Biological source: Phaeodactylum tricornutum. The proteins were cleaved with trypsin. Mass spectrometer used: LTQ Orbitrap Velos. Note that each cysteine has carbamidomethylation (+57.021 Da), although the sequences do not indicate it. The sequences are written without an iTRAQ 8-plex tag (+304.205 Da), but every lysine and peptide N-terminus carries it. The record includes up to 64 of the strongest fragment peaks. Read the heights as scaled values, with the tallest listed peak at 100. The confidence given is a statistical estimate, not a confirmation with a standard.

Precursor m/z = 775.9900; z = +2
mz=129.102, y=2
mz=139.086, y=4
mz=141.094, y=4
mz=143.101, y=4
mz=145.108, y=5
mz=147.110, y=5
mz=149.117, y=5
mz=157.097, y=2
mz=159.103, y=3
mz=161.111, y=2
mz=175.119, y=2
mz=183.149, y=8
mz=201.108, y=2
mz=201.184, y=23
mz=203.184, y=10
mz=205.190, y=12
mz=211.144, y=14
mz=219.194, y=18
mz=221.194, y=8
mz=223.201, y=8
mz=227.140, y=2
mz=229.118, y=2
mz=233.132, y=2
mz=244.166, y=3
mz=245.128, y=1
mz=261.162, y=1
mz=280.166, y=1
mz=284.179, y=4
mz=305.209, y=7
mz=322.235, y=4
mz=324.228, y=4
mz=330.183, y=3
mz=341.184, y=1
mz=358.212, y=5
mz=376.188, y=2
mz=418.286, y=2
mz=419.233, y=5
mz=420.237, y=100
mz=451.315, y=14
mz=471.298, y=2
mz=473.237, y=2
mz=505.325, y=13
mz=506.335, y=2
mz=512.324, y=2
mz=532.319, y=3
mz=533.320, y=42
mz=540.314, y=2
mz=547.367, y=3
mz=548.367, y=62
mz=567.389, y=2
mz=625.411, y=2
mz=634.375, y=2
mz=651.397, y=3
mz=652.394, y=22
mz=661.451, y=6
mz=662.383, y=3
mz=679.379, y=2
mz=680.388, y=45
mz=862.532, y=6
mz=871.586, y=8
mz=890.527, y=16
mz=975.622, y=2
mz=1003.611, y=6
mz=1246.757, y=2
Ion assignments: int(PL-CO) at 183.149, int(PL) at 211.144, int(FP) at 245.128, tag ion at 305.209, int(PLL) at 324.228, int(LFP) at 358.212, b1 at 420.237, y1 at 451.315, a2 at 505.325, b2 at 533.320, y2 at 548.367, a3 at 652.394, y3 at 661.451, b3-H2O at 662.383, b3 at 680.388, a5 at 862.532, y5 at 871.586, b5 at 890.527, b6 at 1003.611
Peptide matches:
#1 DLFPLLPK, 98%
Theoretical neutral mass: 1549.9693 Da; Mass error: -2.5 ppm; Bond coverage: 6 of 7; Observed mass: 1549.965 Da